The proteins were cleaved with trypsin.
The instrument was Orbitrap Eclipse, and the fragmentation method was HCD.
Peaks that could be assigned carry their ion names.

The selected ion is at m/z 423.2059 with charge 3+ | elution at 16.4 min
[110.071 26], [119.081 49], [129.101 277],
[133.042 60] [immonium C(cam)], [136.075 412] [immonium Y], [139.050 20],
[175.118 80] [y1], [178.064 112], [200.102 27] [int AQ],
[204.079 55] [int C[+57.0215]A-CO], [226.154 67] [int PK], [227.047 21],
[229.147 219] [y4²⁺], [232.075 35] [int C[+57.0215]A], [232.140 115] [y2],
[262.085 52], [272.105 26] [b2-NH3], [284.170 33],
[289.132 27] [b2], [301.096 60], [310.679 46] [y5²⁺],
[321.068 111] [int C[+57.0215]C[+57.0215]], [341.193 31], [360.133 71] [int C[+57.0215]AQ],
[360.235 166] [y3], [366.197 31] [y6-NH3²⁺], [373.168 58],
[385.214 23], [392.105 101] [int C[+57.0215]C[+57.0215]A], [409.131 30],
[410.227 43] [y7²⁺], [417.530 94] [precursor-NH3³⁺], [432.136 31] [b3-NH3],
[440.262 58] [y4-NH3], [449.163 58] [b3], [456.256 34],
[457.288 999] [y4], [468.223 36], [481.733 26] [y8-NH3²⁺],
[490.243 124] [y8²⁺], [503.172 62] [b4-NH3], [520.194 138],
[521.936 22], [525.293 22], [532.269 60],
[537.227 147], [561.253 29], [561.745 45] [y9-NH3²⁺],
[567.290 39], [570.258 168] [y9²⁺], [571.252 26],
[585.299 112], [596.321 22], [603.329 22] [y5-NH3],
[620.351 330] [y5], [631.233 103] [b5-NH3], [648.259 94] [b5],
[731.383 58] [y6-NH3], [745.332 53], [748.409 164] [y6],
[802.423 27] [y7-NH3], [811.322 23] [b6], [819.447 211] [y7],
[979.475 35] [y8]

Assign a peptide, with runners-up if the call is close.
KC[+57.0215]C[+57.0215]AQYPKGR
Assignment confidence: 99%
Alternative assignments: none

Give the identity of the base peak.
m/z 457.288 represents y4, namely the last 4 residues (PKGR), charge 1+.

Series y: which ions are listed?
y1, y2, y3, y4, y5, y6, y7, y8 and y9.

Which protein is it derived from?
Cx9C motif-containing protein 4 (CMC4, P56277), residues 37 to 46.

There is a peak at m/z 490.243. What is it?
The peak at m/z 490.243 comes from y8²⁺, that is, the last 8 residues (CAQYPKGR), charge 2+.